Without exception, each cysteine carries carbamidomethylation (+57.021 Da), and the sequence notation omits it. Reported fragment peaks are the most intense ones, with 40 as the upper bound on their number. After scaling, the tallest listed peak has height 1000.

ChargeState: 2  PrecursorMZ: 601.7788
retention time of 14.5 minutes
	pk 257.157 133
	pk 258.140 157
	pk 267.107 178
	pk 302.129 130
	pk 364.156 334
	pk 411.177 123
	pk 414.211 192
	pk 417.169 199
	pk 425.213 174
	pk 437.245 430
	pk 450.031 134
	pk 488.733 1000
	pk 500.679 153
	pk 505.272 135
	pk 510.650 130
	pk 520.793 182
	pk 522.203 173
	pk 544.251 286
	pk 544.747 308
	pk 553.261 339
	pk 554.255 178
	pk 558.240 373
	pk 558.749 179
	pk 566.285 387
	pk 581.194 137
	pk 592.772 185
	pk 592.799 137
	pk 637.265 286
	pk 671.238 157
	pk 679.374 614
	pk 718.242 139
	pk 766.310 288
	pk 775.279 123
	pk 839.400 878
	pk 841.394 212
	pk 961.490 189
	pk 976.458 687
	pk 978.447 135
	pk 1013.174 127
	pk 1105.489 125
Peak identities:
m/z 437.245: y3 +YVR
m/z 566.285: y4 +E
m/z 679.374: y5 +I
m/z 839.400: y6 +C
m/z 976.458: y7 +H
m/z 488.733: y7++
m/z 1105.489: y8 +E
m/z 553.261: y8++
m/z 364.156: b3 +PEH
m/z 637.265: b5 +CI
m/z 766.310: b6 +E
m/z 257.157: y2-NH3
m/z 544.251: y8-H2O++
m/z 544.747: y8-NH3++
m/z 592.772: parent-H2O++
m/z 267.107: internal EH
m/z 411.177: internal HCI
First choice: PEHCIEYVR (99%)
Matched intensity: 63%
Bonds covered: 6 of 8
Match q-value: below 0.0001

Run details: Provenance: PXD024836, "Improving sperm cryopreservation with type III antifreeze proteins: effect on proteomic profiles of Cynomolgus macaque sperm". Digest: trypsin. Instrument of acquisition: timsTOF Pro.